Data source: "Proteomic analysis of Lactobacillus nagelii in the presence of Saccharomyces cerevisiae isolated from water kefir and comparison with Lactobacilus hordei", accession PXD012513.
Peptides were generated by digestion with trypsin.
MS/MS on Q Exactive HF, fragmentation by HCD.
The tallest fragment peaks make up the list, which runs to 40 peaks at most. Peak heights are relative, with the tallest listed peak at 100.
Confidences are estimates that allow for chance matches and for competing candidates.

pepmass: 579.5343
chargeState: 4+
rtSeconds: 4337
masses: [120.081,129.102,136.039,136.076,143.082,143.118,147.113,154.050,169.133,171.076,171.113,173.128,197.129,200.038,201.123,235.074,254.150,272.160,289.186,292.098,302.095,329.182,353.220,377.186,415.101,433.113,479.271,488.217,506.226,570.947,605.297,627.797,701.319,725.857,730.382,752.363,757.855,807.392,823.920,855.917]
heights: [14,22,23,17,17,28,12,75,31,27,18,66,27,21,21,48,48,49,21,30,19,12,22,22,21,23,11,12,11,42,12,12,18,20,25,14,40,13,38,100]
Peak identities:
147.11: y1 +K
289.19: y3 +AA
752.36: y7
627.80: y11++
701.32: y12++ +M(ox)
757.86: y13++ +I
807.39: y14++ +V
855.92: y15++ +P
570.95: y15+++
235.07: b2 +SM(ox)
292.10: b3 +G
506.23: b5 +IT
605.30: b6 +V
129.10: y1-H2O
201.12: y2-NH3
272.16: y3-NH3
725.86: y13-CH4SO++
823.92: y15-CH4SO++
171.08: b2-CH4SO
488.22: b5-H2O
143.08: int(AA)
143.12: int(GI-CO)
169.13: int(VP-CO)
171.11: int(GI)
197.13: int(VP)
136.08: imm Y
What it could be:
* SM(ox)GITVPVIM(ox)HLDHGNYEAAK [99%]
Intensity explained: 64%
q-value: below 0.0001
From protein: Fructose-1,6-bisphosphate aldolase, class II (BSQ49_08535, A0A3Q8CKL4)
Residues: 73-93
Observed mass: 2314.108 Da